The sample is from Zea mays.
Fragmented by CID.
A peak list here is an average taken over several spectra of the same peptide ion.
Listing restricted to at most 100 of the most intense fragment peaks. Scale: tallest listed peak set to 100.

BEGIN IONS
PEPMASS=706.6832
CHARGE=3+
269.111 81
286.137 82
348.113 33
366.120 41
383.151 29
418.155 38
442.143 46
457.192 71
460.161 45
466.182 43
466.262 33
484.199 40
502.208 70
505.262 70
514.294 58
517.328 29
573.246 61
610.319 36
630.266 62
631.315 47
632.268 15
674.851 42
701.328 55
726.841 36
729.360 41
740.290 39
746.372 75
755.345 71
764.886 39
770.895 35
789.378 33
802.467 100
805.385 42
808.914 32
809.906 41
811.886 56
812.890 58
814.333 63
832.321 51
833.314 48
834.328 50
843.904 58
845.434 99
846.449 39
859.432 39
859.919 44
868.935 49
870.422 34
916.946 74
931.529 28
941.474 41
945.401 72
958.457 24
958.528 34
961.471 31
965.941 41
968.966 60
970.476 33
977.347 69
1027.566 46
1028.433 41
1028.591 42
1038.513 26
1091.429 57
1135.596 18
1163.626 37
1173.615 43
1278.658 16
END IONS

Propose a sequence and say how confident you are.
GIDESAGSDLTNLVHLINSY (99%)

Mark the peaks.
845.434 [y7], 286.137 [b3], 269.111 [y2], 746.372 [y6], 916.946 [y17^2], 945.401 [b10], 755.345 [b15^2], 502.208 [b5], 630.266 [b7], 573.246 [b6], 968.966 [b19^2], 843.904 [y16-NH3^2], 811.886 [b16^2], 832.321 [b9], 834.328 [b9 iso2], 833.314 [b9 iso1], 859.919 [b17-NH3^2], 1173.615 [y10], 1028.433 [b11-H2O], 965.941 [y18-NH3^2], 941.474 [y8-NH3], 729.360 [y6-NH3], 366.120 [y3-NH3], 484.199 [b5-H2O], 764.886 [y14-NH3^2], 846.449 [y7 iso1], 859.432 [b17-H2O^2], 958.528 [y8], 808.914 [y15^2], 383.151 [y3]